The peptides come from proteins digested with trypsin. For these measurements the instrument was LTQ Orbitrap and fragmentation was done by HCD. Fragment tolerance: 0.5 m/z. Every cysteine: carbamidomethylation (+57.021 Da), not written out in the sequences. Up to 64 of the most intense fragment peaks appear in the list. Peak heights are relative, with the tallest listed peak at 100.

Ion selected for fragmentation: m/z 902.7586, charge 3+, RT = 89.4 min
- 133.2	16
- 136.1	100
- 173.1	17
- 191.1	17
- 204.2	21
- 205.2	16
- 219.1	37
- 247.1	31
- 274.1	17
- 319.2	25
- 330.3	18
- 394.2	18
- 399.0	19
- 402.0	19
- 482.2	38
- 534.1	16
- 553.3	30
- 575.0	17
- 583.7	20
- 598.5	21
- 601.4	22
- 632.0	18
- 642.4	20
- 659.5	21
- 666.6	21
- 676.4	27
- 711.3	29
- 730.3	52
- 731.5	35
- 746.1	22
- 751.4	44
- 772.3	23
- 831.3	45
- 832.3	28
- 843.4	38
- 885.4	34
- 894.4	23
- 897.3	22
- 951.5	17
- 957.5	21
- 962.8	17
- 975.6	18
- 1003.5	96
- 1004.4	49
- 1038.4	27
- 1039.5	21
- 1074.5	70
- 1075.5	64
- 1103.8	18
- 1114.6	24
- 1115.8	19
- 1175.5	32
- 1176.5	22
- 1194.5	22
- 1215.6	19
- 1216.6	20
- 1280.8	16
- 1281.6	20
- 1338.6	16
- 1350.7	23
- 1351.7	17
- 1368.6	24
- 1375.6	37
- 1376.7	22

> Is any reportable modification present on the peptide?
No modifications to list.

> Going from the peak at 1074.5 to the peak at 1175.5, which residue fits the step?
With a residue mass of 101.0, threonine (T) matches the gap of 101.0.

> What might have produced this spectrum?
1. FAIEIHPTGEVSSYTATADYAYDGK - 99%

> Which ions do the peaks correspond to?
136.1	immonium Y
191.1	a2
204.2	y2
219.1	b2
319.2	y3
482.2	y4
553.3	y5
711.3	b6
831.3	y7
832.3	y7 isotope
843.4	b16-H2O++
1003.5	y9
1004.4	y9 isotope
1074.5	y10
1114.6	y21-H2O++
1175.5	y11
1176.5	y11 isotope
1194.5	b11 or b22++
1280.8	b24++
1281.6	b12
1338.6	y12
1368.6	b13